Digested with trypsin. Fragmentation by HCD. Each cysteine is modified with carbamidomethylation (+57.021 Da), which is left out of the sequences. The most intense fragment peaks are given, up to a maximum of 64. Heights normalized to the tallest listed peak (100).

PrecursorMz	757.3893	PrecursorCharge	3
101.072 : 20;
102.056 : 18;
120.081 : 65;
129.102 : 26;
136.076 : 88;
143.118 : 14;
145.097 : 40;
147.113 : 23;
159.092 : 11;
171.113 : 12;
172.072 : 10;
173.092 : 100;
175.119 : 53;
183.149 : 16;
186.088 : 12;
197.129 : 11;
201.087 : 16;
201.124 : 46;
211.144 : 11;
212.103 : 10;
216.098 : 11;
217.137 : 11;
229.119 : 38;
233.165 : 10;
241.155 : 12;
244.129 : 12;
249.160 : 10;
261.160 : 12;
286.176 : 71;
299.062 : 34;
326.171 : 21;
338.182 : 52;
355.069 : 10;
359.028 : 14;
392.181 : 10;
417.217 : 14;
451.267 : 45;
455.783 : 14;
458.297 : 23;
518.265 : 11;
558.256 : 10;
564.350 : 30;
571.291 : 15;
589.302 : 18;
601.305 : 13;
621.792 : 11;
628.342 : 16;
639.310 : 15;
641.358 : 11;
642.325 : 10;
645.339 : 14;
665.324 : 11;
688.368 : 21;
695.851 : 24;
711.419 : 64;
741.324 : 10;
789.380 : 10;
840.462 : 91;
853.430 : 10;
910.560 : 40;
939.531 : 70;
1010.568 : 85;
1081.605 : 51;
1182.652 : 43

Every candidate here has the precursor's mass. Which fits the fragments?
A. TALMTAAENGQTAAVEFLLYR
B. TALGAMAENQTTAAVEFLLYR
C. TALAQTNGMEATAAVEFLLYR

Candidate A. Compare the matched b and y ions: 16 for A, 12 for B and 12 for C.

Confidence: very high
Assigned peaks:
101.072  imm Q
102.056  imm E
120.081  imm F
136.076  imm Y
143.118  internal AV-CO
145.097  a2
171.113  internal AV
172.072  internal NG
173.092  b2
175.119  y1
186.088  internal GQ
201.087  internal AE
201.124  internal VE-CO
229.119  internal VE
233.165  internal FL-CO
244.129  internal TAA
261.160  internal FL
286.176  b3
338.182  y2
417.217  b4
451.267  y3
518.265  b5
564.350  y4
571.291  b6-H2O
589.302  b6
642.325  b7-H2O
711.419  y5
789.380  b8
840.462  y6
939.531  y7
1010.568  y8
1081.605  y9
1182.652  y10